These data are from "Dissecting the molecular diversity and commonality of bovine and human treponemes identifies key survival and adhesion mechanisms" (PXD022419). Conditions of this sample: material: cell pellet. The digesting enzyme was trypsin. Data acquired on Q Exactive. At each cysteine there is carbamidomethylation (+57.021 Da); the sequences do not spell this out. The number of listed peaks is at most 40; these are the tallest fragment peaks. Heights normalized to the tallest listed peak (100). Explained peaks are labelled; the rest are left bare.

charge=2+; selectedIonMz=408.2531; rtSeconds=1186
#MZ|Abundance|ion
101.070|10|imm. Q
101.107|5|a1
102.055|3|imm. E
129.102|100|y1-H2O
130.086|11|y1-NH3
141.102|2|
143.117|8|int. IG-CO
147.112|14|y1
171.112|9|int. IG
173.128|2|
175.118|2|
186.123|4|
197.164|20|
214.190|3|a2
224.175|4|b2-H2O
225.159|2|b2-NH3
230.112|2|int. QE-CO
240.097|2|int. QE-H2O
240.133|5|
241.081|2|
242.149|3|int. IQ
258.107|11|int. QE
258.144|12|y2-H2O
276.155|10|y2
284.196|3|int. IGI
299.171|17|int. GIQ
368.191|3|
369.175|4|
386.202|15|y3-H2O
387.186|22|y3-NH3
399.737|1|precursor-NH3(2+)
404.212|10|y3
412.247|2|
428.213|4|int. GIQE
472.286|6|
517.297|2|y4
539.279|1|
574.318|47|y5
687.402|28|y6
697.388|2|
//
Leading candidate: KIGIQEK (99%)
Elemental formula: C36H66N10O11 | Theoretical neutral mass: 814.4913 Da | Bonds covered: 6 of 6 | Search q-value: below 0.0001 | Protein: Uncharacterized protein (HMPREF9195_00292, A0AA87NN61) | Position in protein: 269-275 | Observed mass: 814.492 Da | Order taken from the database: none